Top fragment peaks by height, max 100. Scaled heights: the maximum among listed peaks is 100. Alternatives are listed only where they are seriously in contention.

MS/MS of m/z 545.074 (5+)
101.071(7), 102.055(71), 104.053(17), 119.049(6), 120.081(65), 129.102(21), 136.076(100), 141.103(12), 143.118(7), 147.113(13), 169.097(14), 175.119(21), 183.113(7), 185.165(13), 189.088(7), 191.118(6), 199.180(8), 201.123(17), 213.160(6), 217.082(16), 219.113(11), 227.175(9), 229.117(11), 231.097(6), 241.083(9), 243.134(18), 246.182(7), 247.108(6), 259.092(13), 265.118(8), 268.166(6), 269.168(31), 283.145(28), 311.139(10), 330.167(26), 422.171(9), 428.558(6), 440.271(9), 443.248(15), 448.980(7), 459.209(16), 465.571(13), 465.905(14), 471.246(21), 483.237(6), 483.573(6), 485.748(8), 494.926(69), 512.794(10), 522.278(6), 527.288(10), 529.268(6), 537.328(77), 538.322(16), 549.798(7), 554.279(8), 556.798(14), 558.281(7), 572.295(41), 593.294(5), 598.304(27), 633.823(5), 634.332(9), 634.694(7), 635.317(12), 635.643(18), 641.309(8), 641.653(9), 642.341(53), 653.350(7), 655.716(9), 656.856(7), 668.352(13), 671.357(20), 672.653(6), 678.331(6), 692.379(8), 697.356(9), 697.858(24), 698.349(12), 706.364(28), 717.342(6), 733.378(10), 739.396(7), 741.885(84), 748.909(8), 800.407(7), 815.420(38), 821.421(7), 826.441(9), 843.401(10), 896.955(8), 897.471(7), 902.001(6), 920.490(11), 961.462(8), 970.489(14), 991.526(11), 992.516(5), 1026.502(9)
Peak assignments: 175.12 (y1 +R), 440.27 (y3 +HK), 537.33 (y4 +P), 269.17 (y4 2+), 739.40 (y6 +AM), 826.44 (y7 +S), 970.49 (y9 +GS), 485.75 (y9 2+), 549.80 (y10 2+ +K), 642.34 (y12 2+ +GQ), 428.56 (y12 3+), 706.36 (y13 2+ +Q), 471.25 (y13 3+), 741.89 (y14 2+ +A), 494.93 (y14 3+), 815.42 (y15 2+ +F), 896.96 (y16 2+ +Y), 598.30 (y16 3+), 961.46 (y17 2+ +E), 641.31 (y17 3+), 717.34 (y19 3+ +VE), 217.08 (b2 +TD), 330.17 (b3 +I), 443.25 (b4 +L), 572.30 (b5 +E), 671.36 (b6 +V), 800.41 (b7 +E), 633.82 (y12-NH3 2+), 697.36 (y13-H2O 2+), 697.86 (y13-NH3 2+), 733.38 (y14-NH3 2+), 554.28 (b5-H2O), 653.35 (b6-H2O), 189.09 (a2), 191.12 (FA-CO internal), 199.18 (IL-CO internal), 201.12 (DI-CO internal), 219.11 (FA internal), 227.18 (IL internal), 229.12 (DI internal), 231.10 (EE-CO internal), 241.08 (EE-H2O internal), 243.13 (LE internal), 259.09 (EE internal), 283.15 (YF-CO internal), 311.14 (YF internal), 101.07 (Imm-Q), 102.06 (Imm-E), 104.05 (Imm-M), 120.08 (Imm-F), 136.08 (Imm-Y)
First choice: TDILEVEEYFAQGQKGSSAMPHKR (confident)
Modifications: none
Chemical formula: C118H185N33O39S
Calculated monoisotopic mass: 2720.3228 Da
Intensity explained: 71%
Protein match: Adenylosuccinate lyase (SAMN02745219_02436, A0A1M6IVM6)
Position in protein: 246-269

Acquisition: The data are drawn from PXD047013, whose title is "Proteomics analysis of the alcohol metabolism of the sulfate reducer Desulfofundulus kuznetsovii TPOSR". The sample comes from Desulfofundulus sp. TPOSR. Peptides were produced with trypsin as the protease. The instrument was Orbitrap Exploris 480, and the fragmentation method was HCD.